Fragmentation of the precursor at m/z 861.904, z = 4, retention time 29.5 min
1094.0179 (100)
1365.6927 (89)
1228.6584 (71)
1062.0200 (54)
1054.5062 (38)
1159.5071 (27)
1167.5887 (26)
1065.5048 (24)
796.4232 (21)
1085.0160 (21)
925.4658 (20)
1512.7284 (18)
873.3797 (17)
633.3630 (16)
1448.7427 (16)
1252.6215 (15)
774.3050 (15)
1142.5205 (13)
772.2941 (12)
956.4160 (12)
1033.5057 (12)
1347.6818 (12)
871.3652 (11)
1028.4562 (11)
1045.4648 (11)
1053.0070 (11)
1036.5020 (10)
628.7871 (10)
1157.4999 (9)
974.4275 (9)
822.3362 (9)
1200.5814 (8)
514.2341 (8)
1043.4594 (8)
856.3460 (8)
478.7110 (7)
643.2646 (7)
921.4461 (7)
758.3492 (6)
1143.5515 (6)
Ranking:
* MVGENNEVTANVGGGSSSNKM[Oxidation]PTLEEYGTNLTK - fairly confident, 90%
Calculated monoisotopic mass: 3443.5821 Da | Matched intensity: 72% | Bonds covered: 15 of 32 | Protein: Chaperone protein ClpC1, chloroplastic (CLPC1, Q9FI56) | Neutral mass: 3443.587 Da
Labelled peaks: y6 633.3630, b7 774.3050, y7 796.4232, b8-NH3 856.3460, b8 873.3797, y16^2 921.4461, y8 925.4658, b9-H2O 956.4160, b9 974.4275, y20-CH4SO^2 1033.5057, y9-H2O 1036.5020, b10 1045.4648, y9 1054.5062, y21-CH4SO^2 1062.0200, y20^2 1065.5048, y21-H2O^2 1085.0160, y21^2 1094.0179, y22^2 1143.5515, b11 1159.5071, y10 1167.5887, y23^2 1200.5814, y12-H2O 1347.6818, y12 1365.6927, y13 1512.7284

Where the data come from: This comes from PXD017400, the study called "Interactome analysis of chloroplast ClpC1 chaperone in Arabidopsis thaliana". This sample is of Arabidopsis thaliana origin. Experimental condition: material: rosette leaf, StrepTactin affinity eluate. Proteolysis was carried out with trypsin. Recorded on Q Exactive.